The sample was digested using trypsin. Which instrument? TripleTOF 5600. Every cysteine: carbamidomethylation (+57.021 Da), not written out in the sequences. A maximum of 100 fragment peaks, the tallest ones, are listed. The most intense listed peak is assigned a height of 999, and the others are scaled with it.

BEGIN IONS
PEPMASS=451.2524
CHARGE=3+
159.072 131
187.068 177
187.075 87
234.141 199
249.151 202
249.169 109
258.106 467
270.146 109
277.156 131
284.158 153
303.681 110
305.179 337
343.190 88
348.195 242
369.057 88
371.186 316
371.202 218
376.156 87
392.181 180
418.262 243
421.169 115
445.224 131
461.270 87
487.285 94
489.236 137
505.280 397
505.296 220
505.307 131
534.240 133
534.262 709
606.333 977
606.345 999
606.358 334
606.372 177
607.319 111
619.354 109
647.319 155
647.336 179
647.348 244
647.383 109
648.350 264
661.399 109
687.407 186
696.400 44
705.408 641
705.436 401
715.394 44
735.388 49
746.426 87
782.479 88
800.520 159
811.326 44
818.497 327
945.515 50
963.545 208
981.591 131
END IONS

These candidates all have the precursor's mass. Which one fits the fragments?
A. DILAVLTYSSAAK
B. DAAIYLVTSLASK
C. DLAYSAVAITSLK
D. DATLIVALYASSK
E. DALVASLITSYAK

B, which is DAAIYLVTSLASK.

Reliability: 99%
Interpreted peaks: 159.072 -> a2, 187.068 -> b2, 234.141 -> y2, 258.106 -> b3, 303.681 -> y6^2, 305.179 -> y3, 371.186 -> b4, 418.262 -> y4, 461.270 -> internal AIYL, 487.285 -> y5-18, 505.296 -> y5, 534.262 -> b5, 606.345 -> y6, 647.336 -> b6, 687.407 -> y7-18, 705.408 -> y7, 818.497 -> y8, 963.545 -> y9-18